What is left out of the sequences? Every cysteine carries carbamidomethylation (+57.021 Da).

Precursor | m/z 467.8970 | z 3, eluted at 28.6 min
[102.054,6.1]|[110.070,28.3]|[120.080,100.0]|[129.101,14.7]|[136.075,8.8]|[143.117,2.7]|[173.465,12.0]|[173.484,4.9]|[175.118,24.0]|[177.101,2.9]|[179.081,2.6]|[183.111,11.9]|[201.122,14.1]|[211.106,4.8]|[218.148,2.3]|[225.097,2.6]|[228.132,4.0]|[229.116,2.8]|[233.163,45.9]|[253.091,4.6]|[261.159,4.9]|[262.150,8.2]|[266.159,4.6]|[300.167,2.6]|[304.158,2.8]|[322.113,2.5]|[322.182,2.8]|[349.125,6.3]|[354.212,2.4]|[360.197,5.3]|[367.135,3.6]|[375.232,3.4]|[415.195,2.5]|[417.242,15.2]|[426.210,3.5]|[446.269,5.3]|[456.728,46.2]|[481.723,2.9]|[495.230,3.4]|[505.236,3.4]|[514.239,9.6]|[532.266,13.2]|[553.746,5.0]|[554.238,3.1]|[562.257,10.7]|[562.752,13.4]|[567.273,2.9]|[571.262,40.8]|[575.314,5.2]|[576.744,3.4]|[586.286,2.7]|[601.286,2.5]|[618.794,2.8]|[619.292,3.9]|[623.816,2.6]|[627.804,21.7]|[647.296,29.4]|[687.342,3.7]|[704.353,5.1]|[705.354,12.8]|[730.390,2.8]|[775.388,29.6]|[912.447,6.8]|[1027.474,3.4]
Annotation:
m/z 175.12: y1
m/z 304.16: y2
m/z 417.24: y3
m/z 532.27: y4
m/z 647.30: y5
m/z 775.39: y6
m/z 912.45: y7
m/z 456.73: y7++
m/z 1027.47: y8
m/z 514.24: y8++
m/z 571.26: y9++
m/z 627.80: y10++
m/z 261.16: b2
m/z 505.24: y8-H2O++
m/z 562.26: y9-H2O++
m/z 562.75: y9-NH3++
m/z 618.79: y10-H2O++
m/z 619.29: y10-NH3++
m/z 233.16: a2
m/z 201.12: internal-DL-CO
m/z 225.10: internal-DH-CO
m/z 228.13: internal-IN
m/z 229.12: internal-DL
m/z 253.09: internal-DH
m/z 266.16: internal-HK
m/z 367.14: internal-NDH
m/z 495.23: internal-NDHK
m/z 102.05: Imm-E
m/z 110.07: Imm-H
m/z 120.08: Imm-F
Peptide call: FINDHKDDLER (confidence 99%)
Calculated monoisotopic mass: 1400.6684 Da
Intensity explained: 75%
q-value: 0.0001

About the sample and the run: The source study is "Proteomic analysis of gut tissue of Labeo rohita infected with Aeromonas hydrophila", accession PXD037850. Material from Labeo rohita was analysed. Experimental condition: material: intestine tissue; treatment: vehicle (PBS injection); time: 48 hours post infection. Digestion was done with trypsin. The measurements used Orbitrap Fusion as the mass spectrometer and HCD for fragmentation.